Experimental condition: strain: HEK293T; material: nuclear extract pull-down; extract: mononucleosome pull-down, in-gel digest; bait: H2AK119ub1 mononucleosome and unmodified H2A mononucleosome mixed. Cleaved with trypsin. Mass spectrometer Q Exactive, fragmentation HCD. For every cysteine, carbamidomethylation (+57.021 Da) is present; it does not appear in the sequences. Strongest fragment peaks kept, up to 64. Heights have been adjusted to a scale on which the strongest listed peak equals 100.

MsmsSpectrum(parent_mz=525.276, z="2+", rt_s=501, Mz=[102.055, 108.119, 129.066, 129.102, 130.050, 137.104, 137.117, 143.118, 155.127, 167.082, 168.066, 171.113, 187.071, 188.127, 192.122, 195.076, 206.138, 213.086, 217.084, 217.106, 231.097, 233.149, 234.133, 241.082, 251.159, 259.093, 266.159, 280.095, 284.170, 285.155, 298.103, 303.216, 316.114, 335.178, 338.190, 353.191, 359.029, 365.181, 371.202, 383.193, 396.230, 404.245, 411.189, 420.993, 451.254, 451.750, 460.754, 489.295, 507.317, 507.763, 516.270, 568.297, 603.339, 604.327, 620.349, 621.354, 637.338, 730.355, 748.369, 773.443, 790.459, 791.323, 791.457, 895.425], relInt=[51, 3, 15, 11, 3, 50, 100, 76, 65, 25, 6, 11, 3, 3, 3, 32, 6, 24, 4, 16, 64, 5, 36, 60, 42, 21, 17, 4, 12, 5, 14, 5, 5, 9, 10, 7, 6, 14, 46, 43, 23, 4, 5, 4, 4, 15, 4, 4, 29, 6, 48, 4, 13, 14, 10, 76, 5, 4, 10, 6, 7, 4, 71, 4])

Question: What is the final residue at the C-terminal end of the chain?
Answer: Lysine [K].

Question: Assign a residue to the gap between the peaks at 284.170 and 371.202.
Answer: It works out to 87.032, which fits serine (S) (residue mass 87.032).

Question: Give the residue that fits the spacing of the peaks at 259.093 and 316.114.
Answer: The spacing comes out at 57.021. That corresponds to glycine (G), residue mass 57.021.

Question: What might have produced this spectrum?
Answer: EEGINK[Label:13C(6)15N(2)]SEK[Label:13C(6)15N(2)]
P(correct): 0.99
Other candidates: none in contention

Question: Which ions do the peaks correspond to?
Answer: 155.13 [y1] | 284.17 [y2] | 371.20 [y3] | 621.35 [y5] | 791.46 [y7] | 396.23 [y7^2] | 460.75 [y8^2] | 259.09 [b2] | 316.11 [b3] | 895.43 [b8] | 137.12 [y1-H2O] | 266.16 [y2-H2O] | 353.19 [y3-H2O] | 489.30 [y4-H2O] | 603.34 [y5-H2O] | 604.33 [y5-NH3] | 773.44 [y7-H2O] | 451.75 [y8-H2O^2] | 241.08 [b2-H2O] | 298.10 [b3-H2O] | 411.19 [b4-H2O] | 748.37 [b7-H2O] | 102.06 [a1] | 231.10 [a2] | 516.27 [prec-H2O^2] | 143.12 [internal-GI-CO] | 171.11 [internal-GI] | 187.07 [internal-EG] | 217.08 [internal-SE] | 251.16 [internal-NK[Label:13C(6)15N(2)]] | 285.16 [internal-GIN] | 338.19 [internal-NK[Label:13C(6)15N(2)]S]

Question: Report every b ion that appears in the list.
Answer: b2, b3 and b8.

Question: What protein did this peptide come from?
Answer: Poly [ADP-ribose] polymerase 1 (PARP1, P09874), residues 513 to 521.